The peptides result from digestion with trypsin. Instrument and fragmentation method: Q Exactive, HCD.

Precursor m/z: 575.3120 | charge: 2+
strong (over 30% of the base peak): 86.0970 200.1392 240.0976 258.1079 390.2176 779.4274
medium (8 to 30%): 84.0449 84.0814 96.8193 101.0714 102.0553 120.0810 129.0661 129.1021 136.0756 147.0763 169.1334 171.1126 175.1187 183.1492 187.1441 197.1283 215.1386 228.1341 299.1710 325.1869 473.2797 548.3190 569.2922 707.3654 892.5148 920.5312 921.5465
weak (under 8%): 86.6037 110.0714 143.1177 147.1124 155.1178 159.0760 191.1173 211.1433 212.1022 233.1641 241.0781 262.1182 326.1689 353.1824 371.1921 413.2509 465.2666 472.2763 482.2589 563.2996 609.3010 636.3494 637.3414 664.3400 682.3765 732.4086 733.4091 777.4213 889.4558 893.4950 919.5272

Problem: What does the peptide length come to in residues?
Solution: The peptide is 10 residues long.

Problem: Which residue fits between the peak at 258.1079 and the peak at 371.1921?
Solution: They sit 113.0842 apart, and that matches leucine or isoleucine (L/I) (residue mass 113.0841).

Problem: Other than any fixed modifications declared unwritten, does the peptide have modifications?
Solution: No reportable modification.

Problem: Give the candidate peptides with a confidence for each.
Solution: EQIPISSFTK (very high, 99%)

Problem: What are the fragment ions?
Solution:
779.4274: y7
86.0970: imm(L/I)
258.1079: b2
240.0976: b2-H2O
390.2176: y7 2+
120.0810: imm(F)
101.0714: imm(Q)
129.1021: y1-H2O
569.2922: y5
892.5148: y8
102.0553: a1
183.1492: internal IP-CO
84.0449: imm(E-H2O)
84.0814: imm(K-NH3)
147.1124: y1
371.1921: b3
353.1824: b3-H2O
682.3765: y6
482.2589: y4
241.0781: b2-NH3
211.1433: internal IP